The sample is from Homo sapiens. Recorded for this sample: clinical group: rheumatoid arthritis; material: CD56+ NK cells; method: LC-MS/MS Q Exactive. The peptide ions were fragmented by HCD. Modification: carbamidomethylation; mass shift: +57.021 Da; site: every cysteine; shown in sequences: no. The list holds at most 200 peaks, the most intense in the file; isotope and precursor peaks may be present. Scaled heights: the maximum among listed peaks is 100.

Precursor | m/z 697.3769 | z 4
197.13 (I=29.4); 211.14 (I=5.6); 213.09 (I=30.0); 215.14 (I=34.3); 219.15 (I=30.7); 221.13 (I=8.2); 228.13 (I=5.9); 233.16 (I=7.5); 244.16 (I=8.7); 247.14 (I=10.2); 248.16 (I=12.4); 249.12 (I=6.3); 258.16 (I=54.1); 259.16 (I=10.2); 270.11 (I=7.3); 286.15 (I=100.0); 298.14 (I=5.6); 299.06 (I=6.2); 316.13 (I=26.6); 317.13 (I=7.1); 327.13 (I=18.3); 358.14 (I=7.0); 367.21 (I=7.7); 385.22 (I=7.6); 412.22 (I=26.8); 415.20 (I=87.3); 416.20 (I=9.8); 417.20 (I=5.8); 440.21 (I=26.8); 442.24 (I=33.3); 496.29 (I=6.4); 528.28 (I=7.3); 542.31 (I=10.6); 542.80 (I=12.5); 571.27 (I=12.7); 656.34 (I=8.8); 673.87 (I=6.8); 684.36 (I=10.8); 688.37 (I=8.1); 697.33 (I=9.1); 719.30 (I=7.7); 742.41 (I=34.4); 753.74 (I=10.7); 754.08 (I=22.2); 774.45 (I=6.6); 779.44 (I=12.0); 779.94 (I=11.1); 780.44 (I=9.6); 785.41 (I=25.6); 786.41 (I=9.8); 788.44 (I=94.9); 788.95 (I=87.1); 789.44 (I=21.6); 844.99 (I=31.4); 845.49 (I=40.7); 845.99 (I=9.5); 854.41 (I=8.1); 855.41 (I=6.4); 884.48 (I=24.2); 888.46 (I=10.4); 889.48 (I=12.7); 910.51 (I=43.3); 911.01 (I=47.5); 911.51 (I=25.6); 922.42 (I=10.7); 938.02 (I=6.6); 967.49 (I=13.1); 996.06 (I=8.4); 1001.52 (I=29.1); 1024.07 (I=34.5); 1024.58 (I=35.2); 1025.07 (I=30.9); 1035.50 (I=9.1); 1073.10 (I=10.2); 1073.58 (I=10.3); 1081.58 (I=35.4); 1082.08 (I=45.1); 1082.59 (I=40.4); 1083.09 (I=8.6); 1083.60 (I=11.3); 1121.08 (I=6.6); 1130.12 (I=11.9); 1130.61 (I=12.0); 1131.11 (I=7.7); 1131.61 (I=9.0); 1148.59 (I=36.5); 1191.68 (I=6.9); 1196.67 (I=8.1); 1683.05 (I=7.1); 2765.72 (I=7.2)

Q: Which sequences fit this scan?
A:
  VWEIPDGGLMLPLREPVVTLEGHTK - firm, 99%

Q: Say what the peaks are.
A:
b2: 286.15
y14²⁺: 788.44
b3: 415.20
y14²⁺ M+1: 788.95
a2: 258.16
y16²⁺ M+1: 911.01
y20²⁺ M+1: 1082.08
y16²⁺: 910.51
y15²⁺ M+1: 845.49
y20²⁺ M+2: 1082.59
y20²⁺: 1081.58
y19²⁺ M+1: 1024.58
y19²⁺: 1024.07
TL internal: 215.14
y4: 442.24
y15²⁺: 844.99
y19²⁺ M+2: 1025.07
PD internal: 213.09
PV internal: 197.13
PDGGL internal: 440.21
WE internal: 316.13
y16²⁺ M+2: 911.51
y7: 785.41
y8: 884.48
y21³⁺ M+1: 754.08
b9: 967.49
y2: 248.16
y14-H2O²⁺: 779.44
y21²⁺: 1130.12
y14-H2O²⁺ M+1: 779.94
y6: 684.36
y21³⁺: 753.74
a2 M+1: 259.16
y7 M+1: 786.41
b3 M+1: 416.20
y14-H2O²⁺ M+2: 780.44
y15²⁺ M+2: 845.99
y20²⁺ M+3: 1083.09
b8: 854.41
y3-H2O: 367.21
y3: 385.22
PDG internal: 270.11
b4: 528.28
WE internal M+1: 317.13
b8 M+1: 855.41
PLRE internal: 496.29
GGL internal: 228.13
b3 M+2: 417.20
IP internal: 211.14